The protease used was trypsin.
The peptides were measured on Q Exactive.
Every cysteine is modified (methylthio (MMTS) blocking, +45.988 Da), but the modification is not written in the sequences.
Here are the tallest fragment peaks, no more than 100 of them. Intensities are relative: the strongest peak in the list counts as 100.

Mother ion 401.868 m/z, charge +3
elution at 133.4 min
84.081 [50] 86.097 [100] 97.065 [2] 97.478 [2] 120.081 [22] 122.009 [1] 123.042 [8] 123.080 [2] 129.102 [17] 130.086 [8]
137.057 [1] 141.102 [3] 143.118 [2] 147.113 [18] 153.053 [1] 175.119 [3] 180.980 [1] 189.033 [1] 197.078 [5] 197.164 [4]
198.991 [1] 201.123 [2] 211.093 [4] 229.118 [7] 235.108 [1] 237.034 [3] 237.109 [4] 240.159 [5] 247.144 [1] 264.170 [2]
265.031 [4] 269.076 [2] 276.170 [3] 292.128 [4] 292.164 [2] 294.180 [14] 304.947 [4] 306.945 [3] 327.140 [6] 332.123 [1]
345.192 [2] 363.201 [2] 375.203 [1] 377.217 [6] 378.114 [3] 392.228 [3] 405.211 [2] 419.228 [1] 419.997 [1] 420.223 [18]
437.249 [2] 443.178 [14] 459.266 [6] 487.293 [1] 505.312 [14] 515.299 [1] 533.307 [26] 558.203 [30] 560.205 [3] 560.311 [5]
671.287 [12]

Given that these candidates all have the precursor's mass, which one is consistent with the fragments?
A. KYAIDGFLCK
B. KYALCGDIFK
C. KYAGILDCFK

The answer is C. Count of matched b and y ions: 3 for A, 4 for B and 9 for C.

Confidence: high, 99%
Fragment annotation: [(147.11, "y1"), (294.18, "y2"), (443.18, "y3"), (558.20, "y4"), (671.29, "y5"), (292.16, "b2"), (363.20, "b3"), (420.22, "b4"), (533.31, "b5"), (129.10, "y1-H2O"), (130.09, "y1-NH3"), (276.17, "y2-H2O"), (327.14, "y5-H2O++"), (345.19, "b3-H2O"), (515.30, "b5-H2O"), (264.17, "a2"), (392.23, "a4"), (505.31, "a5"), (201.12, "internal LD-CO"), (229.12, "internal LD"), (235.11, "internal YA"), (237.03, "internal DC-CO"), (265.03, "internal DC"), (292.13, "internal YAG"), (378.11, "internal LDC"), (405.21, "internal YAGI"), (84.08, "immonium K-NH3"), (86.10, "immonium L/I"), (120.08, "immonium F")]